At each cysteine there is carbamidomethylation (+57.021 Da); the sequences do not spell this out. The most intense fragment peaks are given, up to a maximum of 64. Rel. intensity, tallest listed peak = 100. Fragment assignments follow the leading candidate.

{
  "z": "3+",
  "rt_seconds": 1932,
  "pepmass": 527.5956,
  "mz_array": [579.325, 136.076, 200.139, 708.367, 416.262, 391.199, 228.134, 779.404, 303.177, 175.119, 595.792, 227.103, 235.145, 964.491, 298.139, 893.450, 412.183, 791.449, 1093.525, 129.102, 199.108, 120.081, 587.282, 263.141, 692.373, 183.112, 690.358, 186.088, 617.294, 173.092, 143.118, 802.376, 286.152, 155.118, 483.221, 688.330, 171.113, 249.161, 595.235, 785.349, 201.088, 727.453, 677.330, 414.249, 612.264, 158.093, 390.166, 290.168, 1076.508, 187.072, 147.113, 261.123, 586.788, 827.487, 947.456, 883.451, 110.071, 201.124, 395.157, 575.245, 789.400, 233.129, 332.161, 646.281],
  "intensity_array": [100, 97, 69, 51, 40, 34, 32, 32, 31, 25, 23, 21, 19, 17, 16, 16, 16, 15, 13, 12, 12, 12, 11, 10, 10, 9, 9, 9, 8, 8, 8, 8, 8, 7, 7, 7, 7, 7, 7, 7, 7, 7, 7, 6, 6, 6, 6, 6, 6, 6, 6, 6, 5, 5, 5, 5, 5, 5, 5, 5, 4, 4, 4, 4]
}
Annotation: 175.119: y1, 303.177: y2, 416.262: y3, 579.325: y4, 290.168: y4^2, 708.367: y5, 779.404: y6, 893.450: y7, 964.491: y8, 1093.525: y9, 595.792: y10^2, 677.330: y11^2, 228.134: b2, 391.199: b3, 617.294: b5, 688.330: b6, 802.376: b7, 158.093: y1-NH3, 286.152: y2-NH3, 690.358: y5-H2O, 947.456: y8-NH3, 1076.508: y9-NH3, 586.788: y10-H2O^2, 587.282: y10-NH3^2, 785.349: b7-NH3, 200.139: a2, 173.092: internal EA-CO, 186.088: internal AN, 199.108: internal PE-CO, 201.088: internal EA, 227.103: internal PE, 233.129: internal YP-CO, 261.123: internal YP, 298.139: internal PEA, 390.166: internal YPE, 412.183: internal PEAN, 483.221: internal PEANA, 612.264: internal PEANAE, 136.076: Imm-Y
Best candidate: NLYPEANAEYLQR [0.99]
Matched intensity: 81% | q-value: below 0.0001 | Order not fixed by the main ion series: N1-L2

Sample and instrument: The sample analysed here came from Scophthalmus maximus. Protein cleavage by trypsin. How were the spectra acquired? On Q Exactive HF, using HCD.